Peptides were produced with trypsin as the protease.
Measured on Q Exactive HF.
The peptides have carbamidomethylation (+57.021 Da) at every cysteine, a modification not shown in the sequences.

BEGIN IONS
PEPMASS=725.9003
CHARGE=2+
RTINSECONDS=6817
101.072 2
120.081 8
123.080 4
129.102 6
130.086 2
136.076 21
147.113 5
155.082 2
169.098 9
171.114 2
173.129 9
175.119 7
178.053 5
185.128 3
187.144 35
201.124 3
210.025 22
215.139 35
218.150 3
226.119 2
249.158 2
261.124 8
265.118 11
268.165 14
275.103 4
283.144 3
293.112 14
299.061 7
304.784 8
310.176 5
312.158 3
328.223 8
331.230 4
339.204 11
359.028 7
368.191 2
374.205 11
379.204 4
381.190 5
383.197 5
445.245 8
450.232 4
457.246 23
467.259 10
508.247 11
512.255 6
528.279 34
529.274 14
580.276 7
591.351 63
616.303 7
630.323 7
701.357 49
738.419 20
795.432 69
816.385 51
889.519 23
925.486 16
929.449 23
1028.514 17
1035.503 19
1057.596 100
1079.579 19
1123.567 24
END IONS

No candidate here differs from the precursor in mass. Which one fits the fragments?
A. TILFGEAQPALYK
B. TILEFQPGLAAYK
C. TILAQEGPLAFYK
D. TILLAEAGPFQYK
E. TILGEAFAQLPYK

C, i.e. TILAQEGPLAFYK. b and y ions matched in the spectrum: 6 for A, 5 for B, 9 for C, 5 for D and 5 for E.

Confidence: 99%
Fragment ions: 101.072: Imm-Q | 120.081: Imm-F | 129.102: y1-H2O | 130.086: y1-NH3 | 136.076: Imm-Y | 147.113: y1 | 187.144: a2 | 215.139: b2 | 268.165: internal GPL | 310.176: y2 | 328.223: b3 | 339.204: internal GPLA | 457.246: y3 | 528.279: y4 | 738.419: y6 | 795.432: y7 | 1035.503: y9-NH3 | 1123.567: y10